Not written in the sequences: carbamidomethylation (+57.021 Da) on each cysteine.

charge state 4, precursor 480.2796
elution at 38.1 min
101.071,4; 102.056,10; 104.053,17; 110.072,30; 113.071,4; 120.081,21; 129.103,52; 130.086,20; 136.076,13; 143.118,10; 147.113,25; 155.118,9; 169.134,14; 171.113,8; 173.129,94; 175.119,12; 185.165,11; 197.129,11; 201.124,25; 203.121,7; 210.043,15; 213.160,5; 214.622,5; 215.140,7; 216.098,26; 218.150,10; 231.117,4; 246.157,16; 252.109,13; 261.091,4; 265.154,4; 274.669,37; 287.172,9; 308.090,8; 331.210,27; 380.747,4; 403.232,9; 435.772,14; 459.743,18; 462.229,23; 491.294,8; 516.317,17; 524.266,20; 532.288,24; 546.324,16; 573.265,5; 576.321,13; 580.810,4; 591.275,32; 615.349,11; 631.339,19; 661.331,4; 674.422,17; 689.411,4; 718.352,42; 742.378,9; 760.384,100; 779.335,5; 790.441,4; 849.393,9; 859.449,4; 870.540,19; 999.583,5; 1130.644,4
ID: HNKPVIVMEPVKGGTLAK [confident, 99%]
Mods: none
Elemental formula: C86H148N24O23S
Monoisotopic mass: 1917.0870 Da
Intensity explained: 32%
Backbone bonds with an ion: 9 of 17
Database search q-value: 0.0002
Organism: Clostridioides difficile
Annotation: 129.103: y1-H2O | 110.072: imm(H) | 216.098: int GGT | 201.124: y2-NH3 | 147.113: y1 | 130.086: y1-NH3 | 870.540: y9 | 104.053: imm(M) | 674.422: y7 | 546.324: y6 | 435.772: y9^2 | 252.109: b2 | 576.321: b5 | 615.349: y12^2 | 102.056: imm(E) | 218.150: y2 | 491.294: y10-H2O^2 | 999.583: y10 | 689.411: b6 | 265.154: y6-NH3^2
Probable second peptide in the scan: TVEDLVER (2+), giving 175.119: y1 | 403.232: y3 | 516.317: y4 | 631.339: y5 | 760.384: y6 | 859.449: y7

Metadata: The sample material stems from Clostridioides difficile 630. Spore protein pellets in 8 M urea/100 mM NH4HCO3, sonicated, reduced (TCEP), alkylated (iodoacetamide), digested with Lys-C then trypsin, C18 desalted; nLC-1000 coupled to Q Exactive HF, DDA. Conditions of this sample: strain: 630; material: spores; extract: total spore proteins, urea 8 M. The sample was digested using trypsin. Acquisition details: instrument Q Exactive HF, fragmentation HCD.